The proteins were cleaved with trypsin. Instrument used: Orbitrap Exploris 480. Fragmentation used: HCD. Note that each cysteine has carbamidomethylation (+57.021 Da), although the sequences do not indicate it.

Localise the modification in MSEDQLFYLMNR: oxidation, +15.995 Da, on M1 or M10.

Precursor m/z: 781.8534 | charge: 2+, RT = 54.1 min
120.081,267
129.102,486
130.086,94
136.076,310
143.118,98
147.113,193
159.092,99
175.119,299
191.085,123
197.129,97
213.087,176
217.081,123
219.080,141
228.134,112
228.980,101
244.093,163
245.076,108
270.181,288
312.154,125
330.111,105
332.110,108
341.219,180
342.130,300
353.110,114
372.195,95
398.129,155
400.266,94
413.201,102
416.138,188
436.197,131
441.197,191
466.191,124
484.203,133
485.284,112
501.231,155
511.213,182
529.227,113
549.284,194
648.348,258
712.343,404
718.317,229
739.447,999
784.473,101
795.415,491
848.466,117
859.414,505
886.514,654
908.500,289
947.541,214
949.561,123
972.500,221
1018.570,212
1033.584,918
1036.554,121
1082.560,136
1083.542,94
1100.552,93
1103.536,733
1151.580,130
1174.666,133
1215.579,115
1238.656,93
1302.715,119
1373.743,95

Compatible with y5 at 712.343, y6 at 859.414 and y7 at 972.500: M10. Not compatible: M1. The residue carrying it is M10: MSEDQLFYLM(+15.99)NR.

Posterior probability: 99%
Identified fragments:
| m/z | ion |
|---|---|
| 120.08 | imm(F) |
| 136.08 | imm(Y) |
| 175.12 | y1 |
| 191.09 | a2 |
| 219.08 | b2 |
| 330.11 | b3-18 |
| 332.11 | int(SED) |
| 436.20 | y3 |
| 485.28 | y4-64 |
| 549.28 | y4 |
| 648.35 | y5-64 |
| 712.34 | y5 |
| 795.42 | y6-64 |
| 859.41 | y6 |
| 908.50 | y7-64 |
| 972.50 | y7 |
| 1036.55 | y8-64 |
| 1083.54 | y8-17 |
| 1100.55 | y8 |
| 1151.58 | y9-64 |
| 1215.58 | y9 |